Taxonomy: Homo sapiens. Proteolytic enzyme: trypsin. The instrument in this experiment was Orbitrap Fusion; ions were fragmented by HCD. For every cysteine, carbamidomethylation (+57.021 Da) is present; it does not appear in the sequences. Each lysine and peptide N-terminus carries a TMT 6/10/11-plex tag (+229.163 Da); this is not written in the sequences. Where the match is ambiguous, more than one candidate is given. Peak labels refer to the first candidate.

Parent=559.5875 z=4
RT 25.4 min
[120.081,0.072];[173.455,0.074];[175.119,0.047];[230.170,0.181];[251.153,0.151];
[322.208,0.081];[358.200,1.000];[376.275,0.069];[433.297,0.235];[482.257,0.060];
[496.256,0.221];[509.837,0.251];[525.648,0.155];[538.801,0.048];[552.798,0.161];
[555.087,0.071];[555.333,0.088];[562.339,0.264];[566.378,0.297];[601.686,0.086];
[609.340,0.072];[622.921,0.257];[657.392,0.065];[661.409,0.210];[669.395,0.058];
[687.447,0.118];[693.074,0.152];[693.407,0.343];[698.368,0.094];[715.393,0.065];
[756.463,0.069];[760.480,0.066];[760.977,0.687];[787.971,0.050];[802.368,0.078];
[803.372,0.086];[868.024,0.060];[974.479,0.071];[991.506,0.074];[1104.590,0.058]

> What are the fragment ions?
376.275: y1
433.297: y2
562.339: y3
661.409: y4
509.837: y5^2+
566.378: y6^2+
622.921: y7^2+
687.447: y8^2+
760.977: y9^2+
868.024: y11^2+
251.153: b2^2+
715.393: b4
358.200: b4^2+
991.506: b6
496.256: b6^2+
1104.590: b7
552.798: b7^2+
609.340: b8^2+
787.971: b9^2+
525.648: b9^3+
601.686: b11^3+
698.368: b4-17
974.479: b6-17
555.087: precursor-18^4+
555.333: precursor-17^4+
120.081: imm F
230.170: tag ion

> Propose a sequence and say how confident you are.
1. RDVDFELIKVEGK: 99%

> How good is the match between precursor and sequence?
The expected m/z is 559.5884, making the error -1.5 ppm.

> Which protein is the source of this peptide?
T-complex protein 1 subunit epsilon (CCT5, P48643), residues 202 to 214.

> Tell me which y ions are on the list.
y1, y2, y3, y4, y5, y6, y7, y8, y9 and y11.